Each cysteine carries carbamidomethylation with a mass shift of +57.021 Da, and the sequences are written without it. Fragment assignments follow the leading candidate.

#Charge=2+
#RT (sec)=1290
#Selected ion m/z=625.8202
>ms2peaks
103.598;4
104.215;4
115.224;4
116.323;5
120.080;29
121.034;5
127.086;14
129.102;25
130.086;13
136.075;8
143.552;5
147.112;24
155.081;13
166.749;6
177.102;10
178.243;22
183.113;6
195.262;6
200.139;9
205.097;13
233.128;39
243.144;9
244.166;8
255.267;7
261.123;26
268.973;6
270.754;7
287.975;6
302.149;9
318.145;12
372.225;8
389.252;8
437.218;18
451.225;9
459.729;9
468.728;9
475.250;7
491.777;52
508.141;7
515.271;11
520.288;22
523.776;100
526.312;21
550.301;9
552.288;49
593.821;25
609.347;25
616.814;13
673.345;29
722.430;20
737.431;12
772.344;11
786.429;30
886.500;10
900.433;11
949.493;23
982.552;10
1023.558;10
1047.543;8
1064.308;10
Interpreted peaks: 120.08 -> immonium F; 127.09 -> internal GP-CO; 129.10 -> y1-H2O; 130.09 -> y1-NH3; 136.08 -> immonium Y; 147.11 -> y1; 155.08 -> internal GP; 177.10 -> a2; 205.10 -> b2; 233.13 -> internal PY-CO; 243.14 -> internal NK; 261.12 -> internal PY; 302.15 -> b3; 318.15 -> internal GPY; 372.23 -> y3-NH3; 389.25 -> y3; 475.25 -> y7 2+; 491.78 -> y8-CH4SO 2+; 520.29 -> y9-CH4SO 2+; 523.78 -> y8 2+; 526.31 -> y4; 552.29 -> y9 2+; 593.82 -> precursor-CH4SO 2+; 609.35 -> y5-CH4SO; 616.81 -> precursor-H2O 2+; 673.35 -> y5; 722.43 -> y6-CH4SO; 772.34 -> internal PYIM[+15.9949]HN; 786.43 -> y6; 949.49 -> y7; 982.55 -> y8-CH4SO
Peptide: FGPYIM[+15.9949]HNKK (confidence 99%)
Modified residues: oxidation on M6
Chemical formula: C58H87N15O14S
Precursor mass error: -1.5 ppm
Explained intensity: 74%
Bond coverage: 8 of 9
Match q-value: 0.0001
Protein match: DNA topoisomerase 1 (topA, A0A2D3L6X6)
Observed mass: 1249.626 Da

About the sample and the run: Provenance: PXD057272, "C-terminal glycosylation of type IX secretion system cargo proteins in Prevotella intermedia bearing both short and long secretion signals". Material from Prevotella intermedia ATCC 25611 = DSM 20706 was analysed. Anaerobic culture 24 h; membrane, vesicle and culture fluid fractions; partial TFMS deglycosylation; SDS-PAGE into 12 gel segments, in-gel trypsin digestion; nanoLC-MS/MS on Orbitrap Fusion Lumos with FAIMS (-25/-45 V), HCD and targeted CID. Cleaved with trypsin. Which instrument? Orbitrap Fusion Lumos.